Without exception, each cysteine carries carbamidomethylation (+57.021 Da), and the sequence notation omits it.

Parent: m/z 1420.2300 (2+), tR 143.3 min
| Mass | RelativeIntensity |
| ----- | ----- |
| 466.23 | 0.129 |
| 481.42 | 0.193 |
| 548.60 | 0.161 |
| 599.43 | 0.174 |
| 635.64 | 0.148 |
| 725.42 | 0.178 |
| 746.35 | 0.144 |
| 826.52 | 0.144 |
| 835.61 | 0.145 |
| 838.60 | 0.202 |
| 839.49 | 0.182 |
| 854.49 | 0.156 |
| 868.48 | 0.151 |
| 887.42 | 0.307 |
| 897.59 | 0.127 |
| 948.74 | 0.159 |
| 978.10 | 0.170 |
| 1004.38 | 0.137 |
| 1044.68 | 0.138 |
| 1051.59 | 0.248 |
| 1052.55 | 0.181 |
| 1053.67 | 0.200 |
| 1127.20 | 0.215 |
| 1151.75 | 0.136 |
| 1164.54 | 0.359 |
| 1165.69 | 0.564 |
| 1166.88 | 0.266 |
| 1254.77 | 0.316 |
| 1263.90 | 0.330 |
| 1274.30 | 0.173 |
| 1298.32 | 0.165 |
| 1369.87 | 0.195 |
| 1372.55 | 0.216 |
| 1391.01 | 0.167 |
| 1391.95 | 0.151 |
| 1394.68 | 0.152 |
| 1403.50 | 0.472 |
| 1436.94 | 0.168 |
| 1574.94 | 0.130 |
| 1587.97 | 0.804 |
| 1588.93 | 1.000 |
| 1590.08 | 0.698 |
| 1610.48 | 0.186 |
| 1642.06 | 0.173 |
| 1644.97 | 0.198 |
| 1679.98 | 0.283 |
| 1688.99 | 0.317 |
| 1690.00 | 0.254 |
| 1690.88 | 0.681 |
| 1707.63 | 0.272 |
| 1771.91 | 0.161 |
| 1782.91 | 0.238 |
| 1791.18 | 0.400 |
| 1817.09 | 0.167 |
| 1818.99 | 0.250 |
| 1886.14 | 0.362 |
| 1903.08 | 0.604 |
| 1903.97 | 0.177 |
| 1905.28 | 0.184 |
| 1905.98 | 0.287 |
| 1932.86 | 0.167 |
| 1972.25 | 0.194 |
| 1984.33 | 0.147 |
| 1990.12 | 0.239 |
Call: LAYLDSTATSQTPVQVLNVLEDYYK[+8.0142] [99%]
Elemental formula: C122[13C]6H199N27[15N]2O43
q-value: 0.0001
Protein: Probable cysteine desulfurase (sufS, A0A0H3K6Y0)
Protein positions: 30-54
Species: Staphylococcus aureus
Measured neutral mass: 2838.445 Da
Labelled peaks: 481.42 = y3, 725.42 = y5, 838.60 = y6, 1051.59 = y8, 1164.54 = y9, 1263.90 = y10, 1587.97 = y13, 1688.99 = y14, 1817.09 = y15, 835.61 = b8, 1151.75 = b11, 1903.08 = b18, 1771.91 = b17-NH3, 746.35 = b7-H2O or y12++, 1052.55 = y8 isotope, 1690.00 = y14 isotope, 1903.97 = b18 isotope

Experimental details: Sample: Staphylococcus aureus subsp. aureus str. Newman. Cleaved with trypsin. Fragmentation | CID. Expect fragment mass errors of up to 0.5 m/z.